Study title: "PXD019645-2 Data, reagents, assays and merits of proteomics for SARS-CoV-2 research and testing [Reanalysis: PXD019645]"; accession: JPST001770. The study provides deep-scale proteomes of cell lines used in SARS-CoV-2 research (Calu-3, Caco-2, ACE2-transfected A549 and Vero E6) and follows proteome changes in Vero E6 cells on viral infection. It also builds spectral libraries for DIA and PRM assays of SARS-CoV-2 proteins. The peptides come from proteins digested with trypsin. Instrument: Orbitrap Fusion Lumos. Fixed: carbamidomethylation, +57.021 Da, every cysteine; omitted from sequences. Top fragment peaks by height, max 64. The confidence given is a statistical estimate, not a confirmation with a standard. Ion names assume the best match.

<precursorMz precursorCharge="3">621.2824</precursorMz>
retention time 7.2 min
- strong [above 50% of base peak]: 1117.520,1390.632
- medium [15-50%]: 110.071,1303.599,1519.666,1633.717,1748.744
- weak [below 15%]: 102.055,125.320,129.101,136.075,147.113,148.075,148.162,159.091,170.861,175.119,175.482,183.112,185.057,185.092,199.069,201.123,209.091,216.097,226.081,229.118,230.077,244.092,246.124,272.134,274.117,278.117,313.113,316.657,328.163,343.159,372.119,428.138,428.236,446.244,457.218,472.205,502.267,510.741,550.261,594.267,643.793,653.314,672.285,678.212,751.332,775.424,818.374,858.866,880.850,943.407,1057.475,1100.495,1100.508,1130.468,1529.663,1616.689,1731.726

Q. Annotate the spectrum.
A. {"y_10": 1117.520, "y_12": 1390.632, "y_15": 1748.744, "y_14": 1633.717, "y_11": 1303.599, "y_13": 1519.666, "y_15-NH3": 1731.726, "y_1": 175.119, "y_14-NH3": 1616.689, "b_2": 229.118, "y_10-NH3": 1100.495, "a_2": 201.123, "W immonium": 159.091, "y_13-H2O 2+": 751.332, "int NE": 244.092, "y_3-H2O": 428.236, "y_11-NH3 2+": 643.793, "y_10-H2O 2+": 550.261, "y_3": 446.244, "int NE-H2O": 226.081, "int NE-CO": 216.097, "int SW-CO": 246.124, "b_3": 343.159, "int DN": 230.077, "int SW": 274.117, "y_2-H2O": 272.134, "y_5 2+": 316.657, "y_9 2+": 510.741, "b_4": 472.205, "E immonium": 102.055, "int PS": 185.092}

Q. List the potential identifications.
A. LDNESWPSTAEADRDR
Confidence in the match: 99%

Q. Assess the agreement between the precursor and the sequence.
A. Against the calculated m/z of 621.2819, the error is +0.8 ppm.